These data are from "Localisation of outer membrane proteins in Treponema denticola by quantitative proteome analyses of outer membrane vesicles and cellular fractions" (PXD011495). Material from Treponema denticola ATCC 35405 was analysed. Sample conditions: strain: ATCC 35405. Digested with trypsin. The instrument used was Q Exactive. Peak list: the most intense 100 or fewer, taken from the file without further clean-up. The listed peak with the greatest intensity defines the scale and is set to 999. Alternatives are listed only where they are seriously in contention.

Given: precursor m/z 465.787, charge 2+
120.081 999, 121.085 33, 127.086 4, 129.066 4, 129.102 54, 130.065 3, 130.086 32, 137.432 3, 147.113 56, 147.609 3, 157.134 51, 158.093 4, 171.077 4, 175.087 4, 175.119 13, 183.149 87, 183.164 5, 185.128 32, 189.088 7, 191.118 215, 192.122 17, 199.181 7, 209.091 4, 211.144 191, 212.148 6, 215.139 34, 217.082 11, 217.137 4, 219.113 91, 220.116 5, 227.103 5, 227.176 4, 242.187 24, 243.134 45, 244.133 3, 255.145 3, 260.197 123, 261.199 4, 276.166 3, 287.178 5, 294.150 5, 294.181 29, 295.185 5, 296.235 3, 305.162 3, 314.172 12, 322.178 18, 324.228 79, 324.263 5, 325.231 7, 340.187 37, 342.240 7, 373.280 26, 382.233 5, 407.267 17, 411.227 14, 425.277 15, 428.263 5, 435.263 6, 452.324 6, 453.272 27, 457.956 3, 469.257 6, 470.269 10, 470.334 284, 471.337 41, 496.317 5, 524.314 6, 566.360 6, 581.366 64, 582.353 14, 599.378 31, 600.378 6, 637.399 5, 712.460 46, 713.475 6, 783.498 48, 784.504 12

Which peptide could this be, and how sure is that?
#1 FAIEPLLK (near certain, 99%)

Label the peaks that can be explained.
y1 (147.11), y2 (260.20), y3 (373.28), y4 (470.33), y5 (599.38), y6 (712.46), y7 (783.50), b2 (219.11), y1-H2O (129.10), y1-NH3 (130.09), y2-H2O (242.19), y4-H2O (452.32), y5-H2O (581.37), y5-NH3 (582.35), a2 (191.12), int(AI-CO) (157.13), int(PL-CO) (183.15), int(AI) (185.13), int(LL-CO) (199.18), int(EP-H2O) (209.09), int(PL) (211.14), int(IE-CO) (215.14), int(EP) (227.10), int(LL) (227.18), int(IE) (243.13), int(AIE) (314.17), int(IEP-H2O) (322.18), int(PLL) (324.23), int(IEP) (340.19), int(AIEP) (411.23), int(IEPL) (453.27), imm F (120.08), imm F iso1 (121.09), a2 iso1 (192.12), int(PL) iso1 (212.15), b2 iso1 (220.12), y2 iso1 (261.20), int(PLL) iso1 (325.23), y4 iso1 (471.34), y5 iso1 (600.38), y7 iso1 (784.50)

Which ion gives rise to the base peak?
The peak at m/z 120.081 is the ion imm F, which here means the immonium ion of phenylalanine.